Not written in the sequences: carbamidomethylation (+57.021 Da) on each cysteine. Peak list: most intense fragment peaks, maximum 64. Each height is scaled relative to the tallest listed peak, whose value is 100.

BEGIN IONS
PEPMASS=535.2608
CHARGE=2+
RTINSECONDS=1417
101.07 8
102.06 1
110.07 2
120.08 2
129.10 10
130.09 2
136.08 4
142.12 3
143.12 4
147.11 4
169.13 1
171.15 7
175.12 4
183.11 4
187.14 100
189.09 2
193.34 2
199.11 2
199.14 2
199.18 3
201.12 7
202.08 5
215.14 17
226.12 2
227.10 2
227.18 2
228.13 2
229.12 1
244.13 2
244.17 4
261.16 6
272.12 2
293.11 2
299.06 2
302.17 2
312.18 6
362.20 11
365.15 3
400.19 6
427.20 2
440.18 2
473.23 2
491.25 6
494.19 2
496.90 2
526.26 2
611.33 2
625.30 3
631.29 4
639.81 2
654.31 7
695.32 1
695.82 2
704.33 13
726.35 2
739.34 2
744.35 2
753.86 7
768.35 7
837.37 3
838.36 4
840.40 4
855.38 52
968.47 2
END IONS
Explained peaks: y1-H2O (129.10), y1-NH3 (130.09), imm. Y (136.08), y1 (147.11), int LS-H2O (183.11), a2 (187.14), int LS (201.12), int SN (202.08), b2 (215.14), y2-NH3 (244.13), y2 (261.16), int YQ(deam) (293.11), b3 (302.17), y3 (362.20), int SNY (365.15), y4-H2O (473.23), y4 (491.25), int SNYQ(deam) (494.19), prec-H2O²⁺ (526.26), y5 (654.31), y6 (768.35), y7-H2O (837.37), y7-NH3 (838.36), y7 (855.38), y8 (968.47)
Candidate peptides:
1. TLSNYQ(deam)TNK: 0.99
Elemental formula: C45H72N12O18
Theoretical neutral mass: 1068.5088 Da
Error: -1.6 ppm
Matched intensity: 68%
Bonds covered: 8 of 8
Organism: Homo sapiens
Residues the ladder does not order: none

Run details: The origin of the sample is Homo sapiens. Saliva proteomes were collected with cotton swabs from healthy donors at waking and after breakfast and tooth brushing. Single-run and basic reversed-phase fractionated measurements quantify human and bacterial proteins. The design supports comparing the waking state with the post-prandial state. Recorded for this sample: material: saliva; clinical group: healthy; fraction: 2. The data were collected using HCD fragmentation.